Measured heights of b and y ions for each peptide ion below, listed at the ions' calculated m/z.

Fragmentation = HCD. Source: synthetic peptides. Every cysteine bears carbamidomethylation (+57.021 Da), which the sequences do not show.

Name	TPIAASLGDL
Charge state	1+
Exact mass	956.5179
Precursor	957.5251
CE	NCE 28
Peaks
• 132.102;1 <y1>
• 199.108;9 <b2>
• 247.129;3 <y2>
• 304.150;6 <y3>
• 312.192;31 <b3>
• 383.229;76 <b4>
• 417.234;11 <y4>
• 454.266;100 <b5>
• 504.266;14 <y5>
• 541.298;64 <b6>
• 575.304;16 <y6>
• 646.341;20 <y7>
• 654.382;28 <b7>
• 711.404;17 <b8>
• 759.425;3 <y8>
• 826.430;55 <b9>
• 856.477;9 <y9>
END

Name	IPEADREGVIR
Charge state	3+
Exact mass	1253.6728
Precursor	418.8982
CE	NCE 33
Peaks
• 175.119;14 <y1>
• 211.144;1 <b2>
• 288.203;2 <y2>
• 340.187;1 <b3>
• 365.222;17 <y6++>
• 387.271;1 <y3>
• 422.735;3 <y7++>
• 444.293;6 <y4>
• 458.254;46 <y8++>
• 484.246;1 <b9++>
• 522.775;78 <y9++>
• 571.302;100 <y10++>
• 573.336;4 <y5>
• 967.484;2 <b9>
END

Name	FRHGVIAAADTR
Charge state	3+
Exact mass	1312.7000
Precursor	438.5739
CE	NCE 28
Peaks
• 175.119;5 <y1>
• 221.121;3 <b3++>
• 231.619;2 <y4++>
• 249.632;16 <b4++>
• 267.138;3 <y5++>
• 276.167;100 <y2>
• 299.166;41 <b5++>
• 302.656;2 <y6++>
• 304.177;4 <b2>
• 355.708;41 <b6++>
• 359.198;2 <y7++>
• 391.227;35 <b7++>
• 426.746;14 <b8++>
• 441.236;3 <b3>
• 462.231;38 <y4>
• 498.257;28 <b4>
• 505.773;1 <y10++>
• 519.778;4 <b10++>
• 533.268;73 <y5>
• 583.823;1 <y11++>
• 597.326;98 <b5>
• 604.305;92 <y6>
• 710.410;16 <b6>
• 717.389;18 <y7>
• 781.447;7 <b7>
• 816.457;1 <y8>
• 852.484;2 <b8>
• 873.479;1 <y9>
END

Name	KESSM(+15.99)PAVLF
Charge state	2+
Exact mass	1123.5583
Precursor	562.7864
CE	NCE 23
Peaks
• 166.086;36 <y1>
• 258.145;1 <b2>
• 279.170;51 <y2>
• 290.126;1 <b5++>
• 338.652;2 <b6++>
• 345.177;1 <b3>
• 374.171;25 <b7++>
• 378.239;2 <y3>
• 423.705;31 <b8++>
• 432.209;1 <b4>
• 480.247;24 <b9++>
• 546.329;9 <y5>
• 579.244;11 <b5>
• 676.297;1 <b6>
• 693.364;1 <y6>
• 747.334;14 <b7>
• 846.403;100 <b8>
• 959.487;50 <b9>
END

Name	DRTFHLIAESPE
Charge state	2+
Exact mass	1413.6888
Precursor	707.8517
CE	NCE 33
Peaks
• 148.060;3 <y1>
• 245.113;100 <y2>
• 272.135;1 <b2>
• 332.145;20 <y3>
• 373.183;1 <b3>
• 385.701;32 <b6++>
• 442.243;14 <b7++>
• 448.230;1 <y8++>
• 461.188;1 <y4>
• 477.761;13 <b8++>
• 520.251;3 <b4>
• 532.225;1 <y5>
• 542.283;9 <b9++>
• 585.799;5 <b10++>
• 634.325;1 <b11++>
• 645.309;1 <y6>
• 657.310;18 <b5>
• 770.394;12 <b6>
• 883.478;10 <b7>
• 895.452;1 <y8>
• 954.516;5 <b8>
• 1083.558;11 <b9>
• 1170.590;8 <b10>
END

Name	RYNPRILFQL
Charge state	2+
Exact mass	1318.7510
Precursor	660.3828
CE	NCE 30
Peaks
• 260.160;22 <y2>
• 344.188;30 <b5++>
• 407.229;25 <y3>
• 434.215;67 <b3>
• 530.806;27 <b8++>
• 594.835;100 <b9++>
• 886.551;43 <y7>
• 1000.594;32 <y8>
• 1163.657;74 <y9>
END

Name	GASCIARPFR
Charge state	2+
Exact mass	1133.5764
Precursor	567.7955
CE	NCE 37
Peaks
• 129.066;39 <b2>
• 175.119;100 <y1>
• 216.098;17 <b3>
• 322.187;4 <y2>
• 323.693;8 <y5++>
• 376.129;14 <b4>
• 380.235;6 <y6++>
• 419.240;85 <y3>
• 460.250;14 <y7++>
• 489.213;9 <b5>
• 503.766;28 <y8++>
• 539.285;10 <y9++>
• 575.341;2 <y4>
• 646.378;15 <y5>
• 716.351;29 <b7>
• 759.462;5 <y6>
• 813.404;3 <b8>
• 919.493;3 <y7>
• 960.472;18 <b9>
• 1006.525;2 <y8>
END

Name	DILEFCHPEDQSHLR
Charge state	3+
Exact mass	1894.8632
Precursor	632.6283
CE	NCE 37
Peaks
• 175.119;13 <y1>
• 229.118;24 <b2>
• 288.203;4 <y2>
• 342.202;2 <b3>
• 425.262;3 <y3>
• 491.241;10 <y8++>
• 512.294;4 <y4>
• 559.771;9 <y9++>
• 639.786;4 <y10++>
• 640.353;22 <y5>
• 713.320;6 <y11++>
• 755.379;8 <y6>
• 777.841;5 <y12++>
• 778.344;5 <b6>
• 834.383;7 <y13++>
• 884.422;8 <y7>
• 981.475;100 <y8>
• 1118.534;13 <y9>
• 1278.564;3 <y10>
END

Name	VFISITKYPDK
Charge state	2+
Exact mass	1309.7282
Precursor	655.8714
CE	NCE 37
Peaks
• 147.113;20 <y1>
• 247.144;100 <b2>
• 262.140;12 <y2>
• 359.193;73 <y3>
• 376.203;3 <y6++>
• 447.260;5 <b4>
• 476.261;6 <y8++>
• 522.256;43 <y4>
• 532.803;3 <y9++>
• 650.351;14 <y5>
• 751.398;26 <y6>
• 864.483;12 <y7>
• 951.515;42 <y8>
• 1064.599;15 <y9>
• 1211.667;3 <y10>
END

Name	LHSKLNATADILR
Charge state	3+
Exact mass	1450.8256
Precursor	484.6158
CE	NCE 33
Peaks
• 175.119;79 <y1>
• 251.150;58 <b2>
• 288.203;20 <y2>
• 338.182;19 <b3>
• 401.287;38 <y3>
• 516.314;63 <y4>
• 526.280;14 <b10++>
• 587.351;100 <y5>
• 601.349;32 <y11++>
• 669.878;24 <y12++>
• 688.399;61 <y6>
• 759.436;34 <y7>
• 873.479;29 <y8>
• 986.563;25 <y9>
END

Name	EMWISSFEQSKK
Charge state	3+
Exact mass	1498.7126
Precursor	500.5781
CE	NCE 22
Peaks
• 147.113;3 <y1>
• 261.090;4 <b2>
• 310.174;2 <y5++>
• 383.708;2 <y6++>
• 427.224;10 <y7++>
• 470.740;100 <y8++>
• 490.298;2 <y4>
• 527.282;71 <y9++>
• 619.341;3 <y5>
• 620.322;88 <y10++>
• 685.842;5 <y11++>
• 766.409;2 <y6>
• 853.441;2 <y7>
• 940.473;8 <y8>
END

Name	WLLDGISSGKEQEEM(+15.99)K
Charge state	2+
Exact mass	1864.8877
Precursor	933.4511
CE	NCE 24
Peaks
• 147.113;4 <y1>
• 294.148;31 <y2>
• 300.171;51 <b2>
• 413.255;13 <b3>
• 423.191;15 <y3>
• 528.282;46 <b4>
• 529.287;10 <b10++>
• 552.233;8 <y4>
• 585.303;21 <b5>
• 669.814;45 <y12++>
• 680.292;10 <y5>
• 698.387;28 <b6>
• 727.327;26 <y13++>
• 783.869;100 <y14++>
• 785.419;11 <b7>
• 786.881;3 <b14++>
• 809.335;15 <y6>
• 840.411;16 <y15++>
• 860.398;9 <b15++>
• 937.430;4 <y7>
• 994.451;19 <y8>
• 1057.568;10 <b10>
• 1081.483;25 <y9>
• 1168.515;76 <y10>
• 1186.610;10 <b11>
• 1281.599;10 <y11>
• 1314.669;4 <b12>
• 1338.621;37 <y12>
• 1443.711;11 <b13>
• 1453.647;14 <y13>
• 1566.732;10 <y14>
• 1572.754;8 <b14>
END

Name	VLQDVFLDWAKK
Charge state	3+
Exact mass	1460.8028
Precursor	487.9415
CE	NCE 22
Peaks
• 147.113;1 <y1>
• 213.160;18 <b2>
• 266.666;1 <y4++>
• 275.208;1 <y2>
• 324.179;1 <y5++>
• 341.218;2 <b3>
• 346.245;1 <y3>
• 380.721;1 <y6++>
• 454.255;2 <y7++>
• 456.245;1 <b4>
• 503.790;2 <y8++>
• 532.324;3 <y4>
• 555.314;2 <b5>
• 561.303;12 <y9++>
• 625.332;100 <y10++>
• 647.351;4 <y5>
• 681.874;47 <y11++>
• 702.382;1 <b6>
• 760.435;3 <y6>
• 907.504;3 <y7>
• 930.493;1 <b8>
• 1006.572;1 <y8>
• 1121.599;1 <y9>
END

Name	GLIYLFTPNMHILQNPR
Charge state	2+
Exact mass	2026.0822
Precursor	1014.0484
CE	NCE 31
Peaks
• 171.113;8 <b2>
• 175.119;6 <y1>
• 272.172;7 <y2>
• 284.197;42 <b3>
• 386.215;10 <y3>
• 447.260;24 <b4>
• 610.322;21 <y10++>
• 627.357;11 <y5>
• 660.846;15 <y11++>
• 790.922;9 <y13++>
• 872.454;10 <y14++>
• 1008.541;6 <y8>
• 1219.636;100 <y10>
• 1320.684;33 <y11>
• 1467.753;48 <y12>
• 1580.837;15 <y13>
END